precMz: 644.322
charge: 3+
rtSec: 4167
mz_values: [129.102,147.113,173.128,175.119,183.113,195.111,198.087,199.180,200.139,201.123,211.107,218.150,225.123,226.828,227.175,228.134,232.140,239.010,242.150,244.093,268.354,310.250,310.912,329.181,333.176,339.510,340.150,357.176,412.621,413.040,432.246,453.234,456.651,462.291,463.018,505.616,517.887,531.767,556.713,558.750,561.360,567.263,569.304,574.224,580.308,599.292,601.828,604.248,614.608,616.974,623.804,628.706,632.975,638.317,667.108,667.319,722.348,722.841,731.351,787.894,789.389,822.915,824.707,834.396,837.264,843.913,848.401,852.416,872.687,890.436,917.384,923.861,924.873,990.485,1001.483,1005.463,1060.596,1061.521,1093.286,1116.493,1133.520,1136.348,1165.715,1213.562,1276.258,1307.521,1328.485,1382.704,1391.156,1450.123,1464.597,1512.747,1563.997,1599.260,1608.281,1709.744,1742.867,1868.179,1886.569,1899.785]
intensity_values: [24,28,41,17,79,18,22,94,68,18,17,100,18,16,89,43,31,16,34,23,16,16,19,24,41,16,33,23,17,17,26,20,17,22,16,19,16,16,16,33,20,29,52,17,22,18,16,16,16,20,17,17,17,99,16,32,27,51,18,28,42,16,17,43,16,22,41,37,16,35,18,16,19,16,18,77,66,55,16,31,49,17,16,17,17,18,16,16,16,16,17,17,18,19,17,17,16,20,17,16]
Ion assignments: y1-H2O at 129.102; y1 at 147.113; a2 at 200.139; y2-NH3 at 201.123; b2-NH3 at 211.107; y2 at 218.150; b2 at 228.134; int(LQ) at 242.150; int(QD) at 244.093; a3 at 329.181; y3 at 333.176; b3-NH3 at 340.150; b3 at 357.176; y4 at 432.246; b4-NH3 at 453.234; y10-NH3 2+ at 558.750; y10 2+ at 567.263; y5 at 569.304; b5-H2O at 580.308; y11 2+ at 623.804; precursor-H2O 3+ at 638.317; y12 2+ at 667.319; y13-H2O 2+ at 722.348; y13-NH3 2+ at 722.841; y13 2+ at 731.351; y14 2+ at 787.894; y7 at 789.389; b15-H2O 2+ at 848.401; y15 2+ at 852.416; y8 at 890.436; y9 at 1005.463; y10-NH3 at 1116.493; y10 at 1133.520
Candidate: QVELQSLQDTGYHVDAK - 99%
Chemical formula: C83H131N23O30 | Monoisotopic mass: 1929.9432 Da | Protein: Fungal lipase-type domain-containing protein (CHLRE_09g390615v5, A0A2K3DE56) | Neutral mass: 1929.944 Da

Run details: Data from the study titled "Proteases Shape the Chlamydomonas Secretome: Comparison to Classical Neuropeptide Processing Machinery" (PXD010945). The biological material was derived from Chlamydomonas reinhardtii. Sample conditions: material: soluble secretome of mating gametes; extract: SDS-PAGE gel slice, tryptic digest. Protein digestion was performed with trypsin. MS used: Orbitrap Fusion.